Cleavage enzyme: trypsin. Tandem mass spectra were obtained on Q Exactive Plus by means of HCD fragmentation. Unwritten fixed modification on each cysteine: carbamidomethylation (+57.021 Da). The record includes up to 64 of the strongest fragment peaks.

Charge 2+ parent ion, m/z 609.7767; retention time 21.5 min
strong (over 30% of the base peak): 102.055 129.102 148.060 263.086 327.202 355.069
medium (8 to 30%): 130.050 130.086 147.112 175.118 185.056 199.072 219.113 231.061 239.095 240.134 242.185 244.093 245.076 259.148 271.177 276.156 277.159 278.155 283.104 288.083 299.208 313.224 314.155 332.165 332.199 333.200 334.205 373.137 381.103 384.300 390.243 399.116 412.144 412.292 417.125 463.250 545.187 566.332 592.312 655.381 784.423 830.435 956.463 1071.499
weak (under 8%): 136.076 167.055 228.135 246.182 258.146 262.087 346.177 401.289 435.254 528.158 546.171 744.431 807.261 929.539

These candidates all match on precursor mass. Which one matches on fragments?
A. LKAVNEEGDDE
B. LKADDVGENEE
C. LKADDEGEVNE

Answer A: LKAVNEEGDDE. Per candidate, the matched b and y ions number 10 for A, 4 for B and 4 for C.

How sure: very strong, 99%
Peak assignments: 102.06 is immonium E; 130.05 is y_1-18; 148.06 is y_1; 242.19 is b_2; 245.08 is y_2-18; 263.09 is y_2; 288.08 is int(GDD); 299.21 is int(KAV); 313.22 is b_3; 373.14 is int(NEE); 412.29 is b_4; 417.13 is y_4-18; 546.17 is y_5-18; 655.38 is b_6; 784.42 is b_7; 807.26 is y_7; 956.46 is b_9; 1071.50 is b_10